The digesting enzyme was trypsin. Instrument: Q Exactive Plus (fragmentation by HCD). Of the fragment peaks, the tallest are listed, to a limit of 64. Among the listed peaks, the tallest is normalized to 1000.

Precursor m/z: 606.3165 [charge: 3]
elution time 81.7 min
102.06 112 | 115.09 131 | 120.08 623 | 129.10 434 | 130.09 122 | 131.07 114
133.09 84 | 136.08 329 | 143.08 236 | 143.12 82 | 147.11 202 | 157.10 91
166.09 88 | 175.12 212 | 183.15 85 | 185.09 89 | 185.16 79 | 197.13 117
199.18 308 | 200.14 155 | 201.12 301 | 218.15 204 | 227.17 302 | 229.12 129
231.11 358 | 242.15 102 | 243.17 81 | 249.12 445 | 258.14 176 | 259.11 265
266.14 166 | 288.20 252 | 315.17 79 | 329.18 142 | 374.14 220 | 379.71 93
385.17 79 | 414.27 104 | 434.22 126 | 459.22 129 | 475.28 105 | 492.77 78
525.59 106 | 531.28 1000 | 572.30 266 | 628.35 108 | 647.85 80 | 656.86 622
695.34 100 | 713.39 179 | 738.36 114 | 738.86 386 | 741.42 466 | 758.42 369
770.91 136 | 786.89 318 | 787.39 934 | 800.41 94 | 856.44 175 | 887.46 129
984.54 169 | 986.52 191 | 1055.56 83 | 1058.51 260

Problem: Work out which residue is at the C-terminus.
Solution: K, lysine.

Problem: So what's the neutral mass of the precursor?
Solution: Subtract 1.00728 from the m/z and multiply the result by 3: 1815.928 Da.

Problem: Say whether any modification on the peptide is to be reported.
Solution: No modifications to list.

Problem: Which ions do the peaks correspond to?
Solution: a1 = 102.06, immonium F = 120.08, y1-H2O = 129.10, y1-NH3 = 130.09, y1 = 147.11, internal PS-CO = 157.10, internal PS = 185.09, y2-H2O = 200.14, y2-NH3 = 201.12, y2 = 218.15, internal DI = 229.12, a2 = 249.12, internal IGS = 258.14, b2-H2O = 259.11, y5^2 = 266.14, internal AKD = 315.17, y3-H2O = 329.18, b3-H2O = 374.14, internal PSEA = 385.17, y4 = 434.22, y9^2 = 492.77, y5 = 531.28, y12^2 = 628.35, y13-H2O^2 = 647.85, y13^2 = 656.86, y14^2 = 713.39, y7 = 741.42, y15^2 = 770.91, b15^2 = 800.41, y8 = 856.44, y9 = 984.54, y10 = 1055.56, b10-H2O = 1058.51

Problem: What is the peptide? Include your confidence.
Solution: EFDIGSLAKDPLPSEAK 99%

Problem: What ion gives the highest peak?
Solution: The ion observed at m/z 531.28 is y5. It represents the last 5 residues (PSEAK), charge 1+.

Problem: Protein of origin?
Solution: C2H2-type domain-containing protein (AXG93_93s1050, A0A176WS62), residues 341 to 357 (other genes whose proteins hold it: 1).